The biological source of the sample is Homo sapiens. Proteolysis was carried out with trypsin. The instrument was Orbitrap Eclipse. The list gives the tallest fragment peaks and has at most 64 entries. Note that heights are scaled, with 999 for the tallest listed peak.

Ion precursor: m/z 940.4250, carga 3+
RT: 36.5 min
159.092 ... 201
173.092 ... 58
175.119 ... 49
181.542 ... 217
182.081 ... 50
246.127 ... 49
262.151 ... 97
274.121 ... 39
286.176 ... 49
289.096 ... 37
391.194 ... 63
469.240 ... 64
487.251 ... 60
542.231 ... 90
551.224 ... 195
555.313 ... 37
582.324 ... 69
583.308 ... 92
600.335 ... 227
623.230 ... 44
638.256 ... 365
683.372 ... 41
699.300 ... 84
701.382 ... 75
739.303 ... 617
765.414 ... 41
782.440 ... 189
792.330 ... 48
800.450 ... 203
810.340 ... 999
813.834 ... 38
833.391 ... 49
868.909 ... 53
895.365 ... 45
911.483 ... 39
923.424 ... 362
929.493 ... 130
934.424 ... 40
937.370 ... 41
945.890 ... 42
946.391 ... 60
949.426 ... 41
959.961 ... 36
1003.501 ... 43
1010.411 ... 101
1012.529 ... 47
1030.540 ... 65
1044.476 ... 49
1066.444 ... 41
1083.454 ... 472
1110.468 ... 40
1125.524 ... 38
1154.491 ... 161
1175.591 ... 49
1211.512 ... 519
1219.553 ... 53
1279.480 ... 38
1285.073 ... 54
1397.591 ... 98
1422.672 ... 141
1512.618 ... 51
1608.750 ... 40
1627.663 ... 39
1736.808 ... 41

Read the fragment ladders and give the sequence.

Precursor neutral mass is 2818.253 Da (m/z 940.4250, charge state 3+).

y ladder from the C-terminus, baseline water + proton = 19.018:
y1 175.119: +156.101 = R
y2 262.151: +87.032 = S
y3 391.194: +129.043 = E
y4 551.224: +160.030 = C(+57.02)
y5 638.256: +87.032 = S
y6 739.303: +101.047 = T
y7 810.340: +71.037 = A
y8 923.424: +113.084 = L/I
y9 1083.454: +160.030 = C(+57.02)
y10 1154.491: +71.037 = A
y11 1211.512: +57.021 = G
y12 1397.591: +186.079 = W
y13 1512.618: +115.027 = D
Last y ion to MH+: 1306.64 = an open gap

For the b series, read from the N-terminus and start from a proton (1.007):
b2 173.092: +172.085 = a gap that fits A + T (order open)
b3 286.176: +113.084 = L/I
b5 487.251: +201.075 = a gap that fits N + S (order open)
b6 600.335: +113.084 = L/I
b7 701.382: +101.047 = T
b8 800.450: +99.068 = V
b9 929.493: +129.043 = E
b10 1030.540: +101.047 = T
b(n) 1422.672: +392.132 = an open gap
b(n) 1608.750: +186.078 = W
b(n) 1736.808: +128.058 = a gap that fits Q, or A + G (order open)

The complement of y 1512.618 lies 277.11 from b 1030.540: a gap that fits N + Y (order open)

Putting the steps together: [172.085 Da]L[201.075 Da]LTVET[277.11 Da]DWGAC(cam)LATSC(cam)ESR. This is not a full sequence. Any L could be I.

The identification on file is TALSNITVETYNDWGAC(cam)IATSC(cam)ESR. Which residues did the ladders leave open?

172.085: TA, 172.085 by calculation
201.075: SN, 201.075 by calculation
277.11: YN, 277.106 by calculation
Calculated mass 2818.254 Da; observed 2818.253 Da.

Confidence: confident
Fragment matches: 175.119 = y_1, 262.151 = y_2, 391.194 = y_3, 551.224 = y_4, 638.256 = y_5, 739.303 = y_6, 810.340 = y_7, 923.424 = y_8, 1083.454 = y_9, 542.231 = y_9++, 1154.491 = y_10, 1211.512 = y_11, 1397.591 = y_12, 699.300 = y_12++, 1512.618 = y_13, 813.834 = y_14++, 895.365 = y_15++, 945.890 = y_16++, 1010.411 = y_17++, 1110.468 = y_19++, 173.092 = b_2, 286.176 = b_3, 487.251 = b_5, 600.335 = b_6, 701.382 = b_7, 800.450 = b_8, 929.493 = b_9, 1030.540 = b_10, 1422.672 = b_13, 1608.750 = b_14, 1736.808 = b_16, 792.330 = y_7-H2O, 937.370 = y_16-NH3++, 469.240 = b_5-H2O, 582.324 = b_6-H2O, 583.308 = b_6-NH3, 683.372 = b_7-H2O, 782.440 = b_8-H2O, 911.483 = b_9-H2O, 1012.529 = b_10-H2O, 1175.591 = b_11-H2O, 934.424 = parent-H2O+++, 246.127 = int(C(cam)I-CO), 274.121 = int(C(cam)I), 289.096 = int(GAC(cam)), 159.092 = immonium W, 946.391 = y_16++ isotope